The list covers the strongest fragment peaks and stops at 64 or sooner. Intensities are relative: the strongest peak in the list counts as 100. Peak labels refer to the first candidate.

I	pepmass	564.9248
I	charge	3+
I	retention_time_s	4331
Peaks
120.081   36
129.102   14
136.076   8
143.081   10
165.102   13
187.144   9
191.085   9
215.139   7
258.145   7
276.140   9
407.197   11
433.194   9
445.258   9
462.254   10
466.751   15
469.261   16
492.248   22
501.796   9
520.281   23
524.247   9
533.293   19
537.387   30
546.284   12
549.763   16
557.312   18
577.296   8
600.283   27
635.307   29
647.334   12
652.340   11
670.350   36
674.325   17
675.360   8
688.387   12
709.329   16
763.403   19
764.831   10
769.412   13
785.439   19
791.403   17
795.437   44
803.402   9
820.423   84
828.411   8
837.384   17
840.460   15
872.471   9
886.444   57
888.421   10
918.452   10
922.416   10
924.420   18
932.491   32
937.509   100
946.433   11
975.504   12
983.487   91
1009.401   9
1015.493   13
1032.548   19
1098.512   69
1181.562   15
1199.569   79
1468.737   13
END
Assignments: 407.197 is y3+, 520.281 is y4+, 635.307 is y5+, 763.403 is y6+, 820.423 is y7+, 983.487 is y8+, 492.248 is y8++, 1098.512 is y9+, 549.763 is y9++, 1199.569 is y10+, 600.283 is y10++, 709.329 is y12++, 129.102 is y1-H2O+, 258.145 is y2-H2O+, 803.402 is y7-NH3+, 1181.562 is y10-H2O+, 764.831 is b13-H2O++, 120.081 is Imm-F, 136.076 is Imm-Y
Match: FQSMTDYGKDLMEK
Match probability: 99%
Mods: none; Formula: C73H113N17O25S2; Theoretical neutral mass: 1691.7535 Da; Explained intensity: 43%; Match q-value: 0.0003; Protein: Apolipoprotein A-II (Apoa2, P09813); Organism: Mus musculus; Precursor neutral mass: 1691.753 Da; Peptide ends: one end was not made by the enzyme; Stretches of unproven order: F1-Q2, S3-M4, M12-K14

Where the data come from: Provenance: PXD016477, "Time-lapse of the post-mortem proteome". The biological material was derived from Mus musculus. Dentaries cleaned, crushed, HCl-demineralised; pellet resuspended in ammonium bicarbonate/DTT/urea, trypsin digested; nano-LC C18 120 min gradient on Q Exactive, DDA top-10, label-free spectral counting. The sample: strain: CBB6F1; material: mandible (dentary); genotype: wild type; treatment: post-mortem at 21 °C; time: 24 h post-mortem. Peptides were produced with trypsin as the protease. The spectra were recorded on Q Exactive.